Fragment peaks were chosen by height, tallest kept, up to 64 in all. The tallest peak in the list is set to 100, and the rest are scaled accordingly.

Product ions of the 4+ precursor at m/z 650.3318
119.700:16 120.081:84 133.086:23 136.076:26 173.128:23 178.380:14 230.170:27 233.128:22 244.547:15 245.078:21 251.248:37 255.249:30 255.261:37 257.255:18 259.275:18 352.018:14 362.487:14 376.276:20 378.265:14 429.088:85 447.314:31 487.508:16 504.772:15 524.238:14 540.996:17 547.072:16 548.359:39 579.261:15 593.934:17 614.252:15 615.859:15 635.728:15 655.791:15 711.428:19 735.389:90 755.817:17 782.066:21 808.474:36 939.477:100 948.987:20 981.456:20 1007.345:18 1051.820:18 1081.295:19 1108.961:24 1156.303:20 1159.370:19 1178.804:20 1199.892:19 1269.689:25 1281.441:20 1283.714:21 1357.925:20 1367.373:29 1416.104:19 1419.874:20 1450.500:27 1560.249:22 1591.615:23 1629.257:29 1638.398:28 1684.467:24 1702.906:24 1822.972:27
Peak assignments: 376.276 -> y1, 447.314 -> y2, 548.359 -> y3, 711.428 -> y4, 808.474 -> y5, 735.389 -> b4, 939.477 -> b6, 120.081 -> imm(F), 136.076 -> imm(Y), 230.170 -> whole tag
Proposed peptide: (+229.16)-YVQDFGIVDESC(+57.02)FPYTAK(+229.16) as its M+1 isotope
Confidence: 0.90
Modifications: a TMT 6/10/11-plex tag on the N-terminus, carbamidomethylation on C12 and a TMT 6/10/11-plex tag on K18 | Calculated monoisotopic mass: 2596.2925 Da | Matched intensity: 29% | Backbone bonds with an ion: 7 of 17 | Source protein: Dipeptidyl peptidase 1 (A0A3Q2G0X3) | Location: 302-319 | Species: Cyprinodon variegatus | Observed mass: 2597.298 Da (M+1 peak) | Stretches of unproven order: Y1-D4, F5-G6, I7-F13

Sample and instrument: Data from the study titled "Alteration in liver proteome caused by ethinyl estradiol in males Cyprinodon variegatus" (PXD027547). The sample was obtained from Cyprinodon variegatus. Experimental condition: run type: fraction series; material: liver; sex: male; TMT mix: 5 ethinyl estradiol 100 ng/L pools and 5 solvent control (DMSO) pools; time: 7 days exposure. Digested with trypsin. Spectra from LTQ Orbitrap Elite.